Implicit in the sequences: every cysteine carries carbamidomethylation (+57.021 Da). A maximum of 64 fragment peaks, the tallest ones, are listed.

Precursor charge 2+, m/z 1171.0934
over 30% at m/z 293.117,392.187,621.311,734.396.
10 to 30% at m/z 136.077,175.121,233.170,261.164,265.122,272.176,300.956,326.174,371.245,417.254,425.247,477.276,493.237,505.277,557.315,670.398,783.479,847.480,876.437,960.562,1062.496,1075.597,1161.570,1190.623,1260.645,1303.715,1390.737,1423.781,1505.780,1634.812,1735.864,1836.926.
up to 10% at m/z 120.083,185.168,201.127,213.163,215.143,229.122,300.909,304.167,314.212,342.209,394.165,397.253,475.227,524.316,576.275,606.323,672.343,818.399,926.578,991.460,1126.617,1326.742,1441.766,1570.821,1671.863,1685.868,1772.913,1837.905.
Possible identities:
1. YEVITTEDSLDDIILGM[+15.9949]IER (99%)
Monoisotopic mass: 2340.1407 Da | Mass error: +13.5 ppm | Matched intensity: 71% | Backbone bonds with an ion: 17 of 19 | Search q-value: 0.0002 | From protein: Protein translocase subunit SecA (secA, A0A2X0R1Y7) | Protein positions: 613-632
Ions assigned:
Y immonium	136.077
y(1)	175.121
int. VI-CO	185.168
int. SL	201.127
int. VI	213.163
int. IT	215.143
int. EV	229.122
a(2)	265.122
b(2)	293.117
y(2)	304.167
int. VIT	314.212
int. EVI	342.209
b(3)	392.187
y(3)	417.254
a(4)	477.276
b(4)	505.277
y(5)-CH4SO	557.315
b(5)	606.323
y(5)	621.311
y(6)-CH4SO	670.398
y(6)	734.396
y(7)-CH4SO	783.479
b(7)-H2O	818.399
y(7)	847.480
y(8)	960.562
y(9)	1075.597
y(10)	1190.623
y(11)	1303.715
y(12)-CH4SO	1326.742
y(12)	1390.737
y(13)-CH4SO	1441.766
y(13)	1505.780
y(14)-CH4SO	1570.821
y(14)	1634.812
y(15)-CH4SO	1671.863
y(15)	1735.864
y(16)-CH4SO	1772.913
y(16)	1836.926

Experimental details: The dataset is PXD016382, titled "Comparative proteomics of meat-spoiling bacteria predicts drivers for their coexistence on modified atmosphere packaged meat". Sample conditions: material: bacterial cells; medium: meat simulation medium; time: exponential growth phase. The protease here was trypsin. These are HCD spectra acquired on Q Exactive HF-X.